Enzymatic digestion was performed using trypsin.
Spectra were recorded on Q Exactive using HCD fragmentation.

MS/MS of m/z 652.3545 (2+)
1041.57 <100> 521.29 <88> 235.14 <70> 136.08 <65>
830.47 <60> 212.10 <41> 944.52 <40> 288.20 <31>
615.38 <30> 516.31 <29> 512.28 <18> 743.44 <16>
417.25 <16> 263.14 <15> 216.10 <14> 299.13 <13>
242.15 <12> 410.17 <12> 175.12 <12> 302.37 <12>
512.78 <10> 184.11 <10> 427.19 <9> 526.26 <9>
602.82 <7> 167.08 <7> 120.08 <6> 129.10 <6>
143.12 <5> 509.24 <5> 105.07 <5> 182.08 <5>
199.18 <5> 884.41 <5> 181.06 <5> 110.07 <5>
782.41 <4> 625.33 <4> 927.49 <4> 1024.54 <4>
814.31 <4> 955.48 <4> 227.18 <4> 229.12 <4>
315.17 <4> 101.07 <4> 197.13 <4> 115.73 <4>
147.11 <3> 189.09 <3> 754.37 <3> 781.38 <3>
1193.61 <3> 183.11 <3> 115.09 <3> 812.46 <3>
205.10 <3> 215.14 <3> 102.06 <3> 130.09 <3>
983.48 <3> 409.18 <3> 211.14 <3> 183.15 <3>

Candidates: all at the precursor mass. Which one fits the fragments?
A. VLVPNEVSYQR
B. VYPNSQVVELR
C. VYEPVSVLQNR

Answer: B
Matches among the b and y ions: 3 for A, 12 for B and 5 for C.

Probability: 0.99
Interpreted peaks: 175.12 = y1; 288.20 = y2; 417.25 = y3; 516.31 = y4; 615.38 = y5; 743.44 = y6; 830.47 = y7; 944.52 = y8; 1041.57 = y9; 521.29 = y9²⁺; 602.82 = y10²⁺; 263.14 = b2; 812.46 = y7-H2O; 927.49 = y8-NH3; 1024.54 = y9-NH3; 512.28 = y9-H2O²⁺; 512.78 = y9-NH3²⁺; 235.14 = a2; 184.11 = int. PN-CO; 212.10 = int. PN; 216.10 = int. SQ; 229.12 = int. VE; 299.13 = int. PNS; 315.17 = int. SQV; 427.19 = int. PNSQ; 526.26 = int. PNSQV; 625.33 = int. PNSQVV; 101.07 = imm Q; 102.06 = imm E; 136.08 = imm Y